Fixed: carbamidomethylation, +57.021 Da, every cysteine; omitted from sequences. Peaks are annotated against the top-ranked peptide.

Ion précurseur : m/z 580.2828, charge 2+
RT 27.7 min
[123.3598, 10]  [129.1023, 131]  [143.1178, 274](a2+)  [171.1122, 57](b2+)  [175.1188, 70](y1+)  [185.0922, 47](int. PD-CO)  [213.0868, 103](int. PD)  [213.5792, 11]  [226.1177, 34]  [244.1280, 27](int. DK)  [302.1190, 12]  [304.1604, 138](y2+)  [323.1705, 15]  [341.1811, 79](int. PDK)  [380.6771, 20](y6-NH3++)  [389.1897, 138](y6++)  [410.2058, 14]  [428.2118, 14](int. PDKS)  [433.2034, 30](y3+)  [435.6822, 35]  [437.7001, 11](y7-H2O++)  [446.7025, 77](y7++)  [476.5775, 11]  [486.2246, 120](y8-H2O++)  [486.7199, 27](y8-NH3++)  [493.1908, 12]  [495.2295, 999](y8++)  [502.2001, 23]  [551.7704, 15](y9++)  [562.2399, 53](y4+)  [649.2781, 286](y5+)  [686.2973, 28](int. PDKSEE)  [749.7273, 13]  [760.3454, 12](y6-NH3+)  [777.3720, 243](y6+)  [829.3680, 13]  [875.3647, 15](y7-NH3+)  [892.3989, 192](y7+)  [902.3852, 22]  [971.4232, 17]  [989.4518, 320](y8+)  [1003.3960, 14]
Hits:
#1 GLPDKSEEER	confident, 99%
Mods: none
Mass error: -0.5 ppm
Matched intensity: 90%
Bond coverage: 9 of 9
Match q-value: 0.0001
Protein match: Voltage-dependent L-type calcium channel subunit alpha-1S (Cacna1s, Q02789)
Protein positions: 689-698

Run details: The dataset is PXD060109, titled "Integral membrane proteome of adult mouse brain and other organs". The specimen is from Mus musculus. Recorded for this sample: genotype: wild type; material: skeletal muscle; extract: integral membrane fraction (carbonate-extracted); time: adult. Protease for the digest: trypsin.